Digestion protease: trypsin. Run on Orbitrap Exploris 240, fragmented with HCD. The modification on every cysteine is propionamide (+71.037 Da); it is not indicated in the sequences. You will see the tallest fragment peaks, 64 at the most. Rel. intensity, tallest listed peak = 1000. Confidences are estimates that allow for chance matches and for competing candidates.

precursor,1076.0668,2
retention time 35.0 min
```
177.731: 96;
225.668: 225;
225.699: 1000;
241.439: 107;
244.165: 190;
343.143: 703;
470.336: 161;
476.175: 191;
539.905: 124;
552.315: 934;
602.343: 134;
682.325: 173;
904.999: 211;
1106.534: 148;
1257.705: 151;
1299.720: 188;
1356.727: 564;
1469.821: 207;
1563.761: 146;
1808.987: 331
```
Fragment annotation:
244.165 y2
343.143 b3
552.315 y5
682.325 b6
904.999 y17²⁺
1299.720 y12
1356.727 y13
1469.821 y14
1808.987 y17
What it could be:
1. CPAPELLGGPSVFIFPPNPK (very likely, 90%)
Modifications: only the fixed ones; Molecular formula: C102H155N23O26S; Theoretical neutral mass: 2150.1234 Da; Mass error: -2.0 ppm; Matched intensity: 59%; Neutral mass: 2150.119 Da; Residues the ladder does not order: C1-A3, P4-L6, G9-F15, P16-N18, P19-K20